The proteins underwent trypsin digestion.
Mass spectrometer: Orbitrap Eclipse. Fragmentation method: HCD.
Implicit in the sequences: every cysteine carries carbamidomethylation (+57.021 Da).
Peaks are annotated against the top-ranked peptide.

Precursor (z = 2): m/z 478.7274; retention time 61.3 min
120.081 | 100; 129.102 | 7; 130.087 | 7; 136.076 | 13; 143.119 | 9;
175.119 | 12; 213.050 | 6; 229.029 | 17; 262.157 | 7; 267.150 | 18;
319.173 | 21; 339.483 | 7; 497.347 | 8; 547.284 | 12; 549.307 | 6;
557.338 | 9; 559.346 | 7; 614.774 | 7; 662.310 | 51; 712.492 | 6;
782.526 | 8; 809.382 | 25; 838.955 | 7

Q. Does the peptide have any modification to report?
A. Modifications to report: none.

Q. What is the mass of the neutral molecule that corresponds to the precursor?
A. 955.440 Da, from (m/z − 1.00728) × 2.

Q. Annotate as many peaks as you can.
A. 175.119 = y1+, 319.173 = y3+, 547.284 = y5+, 662.310 = y6+, 809.382 = y7+, 267.150 = a2+, 120.081 = F immonium

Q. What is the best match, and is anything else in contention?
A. FFDIDSGR, high

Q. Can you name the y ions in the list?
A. y1, y3, y5, y6 and y7.

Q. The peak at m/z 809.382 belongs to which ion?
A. That's y7+ at m/z 809.382, in other words the last 7 residues (FDIDSGR), charge 1+.